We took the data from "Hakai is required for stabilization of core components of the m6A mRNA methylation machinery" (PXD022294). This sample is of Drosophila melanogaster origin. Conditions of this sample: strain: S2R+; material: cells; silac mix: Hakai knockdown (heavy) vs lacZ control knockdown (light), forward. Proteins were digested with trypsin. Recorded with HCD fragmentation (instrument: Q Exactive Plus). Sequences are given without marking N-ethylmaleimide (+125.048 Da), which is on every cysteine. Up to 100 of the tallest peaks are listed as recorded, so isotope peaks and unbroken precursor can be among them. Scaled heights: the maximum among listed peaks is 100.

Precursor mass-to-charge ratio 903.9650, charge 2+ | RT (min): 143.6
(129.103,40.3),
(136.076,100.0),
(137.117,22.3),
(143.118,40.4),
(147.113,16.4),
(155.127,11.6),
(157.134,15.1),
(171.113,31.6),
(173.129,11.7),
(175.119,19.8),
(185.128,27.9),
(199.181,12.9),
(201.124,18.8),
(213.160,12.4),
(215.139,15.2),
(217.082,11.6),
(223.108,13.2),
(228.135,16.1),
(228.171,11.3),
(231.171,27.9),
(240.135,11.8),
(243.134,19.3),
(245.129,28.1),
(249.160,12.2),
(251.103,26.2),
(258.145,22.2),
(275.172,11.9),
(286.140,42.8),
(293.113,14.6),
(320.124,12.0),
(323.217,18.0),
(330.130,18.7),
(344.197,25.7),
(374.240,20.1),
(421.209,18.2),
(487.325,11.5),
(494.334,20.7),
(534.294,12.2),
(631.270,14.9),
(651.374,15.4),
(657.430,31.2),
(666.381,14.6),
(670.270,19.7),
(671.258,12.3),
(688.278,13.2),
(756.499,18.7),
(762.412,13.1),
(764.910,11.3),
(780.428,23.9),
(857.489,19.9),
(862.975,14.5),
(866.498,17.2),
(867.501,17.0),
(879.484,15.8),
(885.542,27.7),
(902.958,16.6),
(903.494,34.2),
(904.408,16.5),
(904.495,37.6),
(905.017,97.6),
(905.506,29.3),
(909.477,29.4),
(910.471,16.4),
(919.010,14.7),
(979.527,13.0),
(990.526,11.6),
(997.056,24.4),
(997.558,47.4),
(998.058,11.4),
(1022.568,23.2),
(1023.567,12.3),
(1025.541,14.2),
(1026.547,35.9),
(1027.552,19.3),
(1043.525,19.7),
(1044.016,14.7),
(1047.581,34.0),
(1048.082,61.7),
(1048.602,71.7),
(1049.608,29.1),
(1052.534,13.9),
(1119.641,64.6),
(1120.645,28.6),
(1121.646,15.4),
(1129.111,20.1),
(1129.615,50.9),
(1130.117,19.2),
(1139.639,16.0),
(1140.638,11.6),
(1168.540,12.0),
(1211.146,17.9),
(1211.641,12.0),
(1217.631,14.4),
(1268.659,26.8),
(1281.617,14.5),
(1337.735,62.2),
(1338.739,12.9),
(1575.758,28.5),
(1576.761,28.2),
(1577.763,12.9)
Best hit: EDTDNLAYEVGLLVQK
Probability: 0.99
Competing matches: none found
Elemental formula: C79H127N19O29
Mass error: +5.9 ppm
Intensity explained: 26%
Backbone bonds with an ion: 9 of 15
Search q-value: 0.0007
Protein: Phosphoacetylglucosamine mutase (nst, Q9VTZ4)
Species: Drosophila melanogaster
Order not shown by the fragments: E1-L6, G11-L12
Fragment assignments: 129.103 y1-H2O+, 136.076 immonium Y, 147.113 y1+, 217.082 a2+, 258.145 y2-NH3+, 275.172 y2+, 286.140 int EVG, 374.240 y3+, 487.325 y4+, 657.430 y6+, 670.270 b6-H2O+, 671.258 b6-NH3+, 688.278 b6+, 756.499 y7+, 885.542 y8+, 1048.602 y9+, 1049.608 y9+ iso1, 1119.641 y10+, 1120.645 y10+ iso1, 1121.646 y10+ iso2